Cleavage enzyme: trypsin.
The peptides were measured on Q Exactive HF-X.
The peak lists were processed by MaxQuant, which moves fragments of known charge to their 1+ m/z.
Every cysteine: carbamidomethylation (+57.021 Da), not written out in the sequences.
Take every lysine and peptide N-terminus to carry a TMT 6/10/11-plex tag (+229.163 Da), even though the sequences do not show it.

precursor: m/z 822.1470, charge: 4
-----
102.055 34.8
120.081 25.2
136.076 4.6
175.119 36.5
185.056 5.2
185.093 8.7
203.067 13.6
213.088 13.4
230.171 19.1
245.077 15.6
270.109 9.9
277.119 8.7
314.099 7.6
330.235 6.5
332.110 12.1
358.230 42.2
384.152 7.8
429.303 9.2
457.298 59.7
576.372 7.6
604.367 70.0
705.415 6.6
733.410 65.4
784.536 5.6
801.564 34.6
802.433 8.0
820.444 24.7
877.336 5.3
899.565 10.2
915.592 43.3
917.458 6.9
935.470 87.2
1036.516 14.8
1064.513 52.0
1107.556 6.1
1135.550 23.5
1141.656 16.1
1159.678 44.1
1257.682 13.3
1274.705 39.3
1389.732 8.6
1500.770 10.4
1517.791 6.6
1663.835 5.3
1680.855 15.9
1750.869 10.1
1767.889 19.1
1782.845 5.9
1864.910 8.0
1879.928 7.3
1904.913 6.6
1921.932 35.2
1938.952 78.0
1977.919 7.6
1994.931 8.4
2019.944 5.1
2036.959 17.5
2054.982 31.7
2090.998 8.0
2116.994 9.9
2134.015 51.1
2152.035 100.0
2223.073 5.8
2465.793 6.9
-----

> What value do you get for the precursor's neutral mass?
(m/z − 1.00728) × 4 = 3284.559 Da.

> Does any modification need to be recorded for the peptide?
No, there is none to report.

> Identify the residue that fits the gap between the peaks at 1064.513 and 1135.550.
The residue matching the gap of 71.037 is alanine (A), residue mass 71.037.

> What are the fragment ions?
- imm(E), 102.055
- imm(F), 120.081
- imm(Y), 136.076
- y1, 175.119
- int SD-H2O, 185.056
- int PD-CO, 185.093
- int SD, 203.067
- int PD, 213.088
- intact tag, 230.171
- int DE, 245.077
- int PDG, 270.109
- int FE, 277.119
- int ESD-H2O, 314.099
- a1, 330.235
- int ESD, 332.110
- b1, 358.230
- int PDGN, 384.152
- a2, 429.303
- b2, 457.298
- a3, 576.372
- b3, 604.367
- a4, 705.415
- b4, 733.410
- y4-NH3, 784.536
- y4, 801.564
- b5-H2O, 802.433
- b5, 820.444
- y5-NH3, 899.565
- b6-H2O, 917.458
- b6, 935.470
- a7, 1036.516
- b7, 1064.513
- a8, 1107.556
- b8, 1135.550
- y7, 1159.678
- y8-NH3, 1257.682
- y8, 1274.705
- y9, 1389.732
- y10-NH3, 1500.770
- y10, 1517.791
- y11-NH3, 1663.835
- y11, 1680.855
- y12-NH3, 1750.869
- y12, 1767.889
- y13-NH3, 1864.910
- y14-NH3, 1921.932
- y14, 1938.952
- y15-NH3, 2036.959
- y16-NH3, 2134.015

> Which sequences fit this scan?
QVFESDEAPDGNSYQDDQDDLKRR - confident, 99%